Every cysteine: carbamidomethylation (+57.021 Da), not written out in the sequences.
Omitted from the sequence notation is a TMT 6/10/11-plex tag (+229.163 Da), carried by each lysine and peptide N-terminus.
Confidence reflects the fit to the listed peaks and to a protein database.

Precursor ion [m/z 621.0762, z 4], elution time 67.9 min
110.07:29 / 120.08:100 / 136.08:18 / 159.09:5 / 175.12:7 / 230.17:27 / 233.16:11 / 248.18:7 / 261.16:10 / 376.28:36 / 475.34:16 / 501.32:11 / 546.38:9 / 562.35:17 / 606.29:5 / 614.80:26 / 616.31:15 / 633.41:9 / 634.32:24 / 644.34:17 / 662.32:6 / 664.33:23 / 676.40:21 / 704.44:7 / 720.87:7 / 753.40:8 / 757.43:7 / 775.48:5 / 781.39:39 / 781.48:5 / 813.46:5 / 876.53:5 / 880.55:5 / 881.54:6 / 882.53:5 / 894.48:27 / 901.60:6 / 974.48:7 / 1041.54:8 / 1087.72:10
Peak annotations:
376.28	y1+
562.35	y2+
676.40	y3+
813.46	y4+
614.80	y8++
664.33	y9++
720.87	y10++
634.32	b4+
781.39	b5+
894.48	b6+
1041.54	b7+
606.29	y8-NH3++
616.31	b4-H2O+
753.40	a5+
233.16	internal-FL-CO
261.16	internal-FL
110.07	H immonium
120.08	F immonium
159.09	W immonium
230.17	tag ion
Ranking:
1) SDTTFLFLVGQDDHNWK	99%
Mods: only the fixed ones
Intensity explained: 73%
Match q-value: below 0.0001
Neutral mass: 2480.276 Da

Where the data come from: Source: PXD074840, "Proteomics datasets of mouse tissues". The sample was taken from Mus musculus. Recorded for this sample: strain: C57BL/6N; sex: male and female mixed in TMT set. For digestion, trypsin was used. The measurements used Orbitrap Exploris 240 as the mass spectrometer and HCD for fragmentation.